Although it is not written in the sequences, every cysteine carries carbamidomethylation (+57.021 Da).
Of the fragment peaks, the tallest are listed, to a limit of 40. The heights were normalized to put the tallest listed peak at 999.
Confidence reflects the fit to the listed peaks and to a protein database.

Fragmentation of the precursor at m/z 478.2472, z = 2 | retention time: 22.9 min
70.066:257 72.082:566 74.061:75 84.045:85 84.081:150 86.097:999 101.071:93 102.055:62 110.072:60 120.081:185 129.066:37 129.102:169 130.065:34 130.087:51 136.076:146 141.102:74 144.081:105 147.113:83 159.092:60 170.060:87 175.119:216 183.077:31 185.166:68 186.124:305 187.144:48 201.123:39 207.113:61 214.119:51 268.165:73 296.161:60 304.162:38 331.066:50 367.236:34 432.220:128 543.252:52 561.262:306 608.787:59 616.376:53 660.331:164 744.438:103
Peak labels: 175.119 y1 +R, 304.162 y2 +E, 432.220 y3 +Q, 561.262 y4 +E, 660.331 y5 +V, 183.077 b2 +[Gln->pyro-Glu]-QA, 296.161 b3 +I, 543.252 y4-H2O, 84.045 a1, 268.165 a3, 72.082 imm(V), 86.097 imm(L/I), 101.071 imm(Q), 102.055 imm(E)
Candidate: [Gln->pyro-Glu]-QAIVEQER (confidence 99%)
Chemical formula: C40H66N12O15
Theoretical neutral mass: 954.4771 Da
Error: +2.9 ppm
Bond coverage: 6 of 7
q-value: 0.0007

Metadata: Proteolysis: trypsin. Instrument used: Q Exactive HF. Fragmentation used: HCD.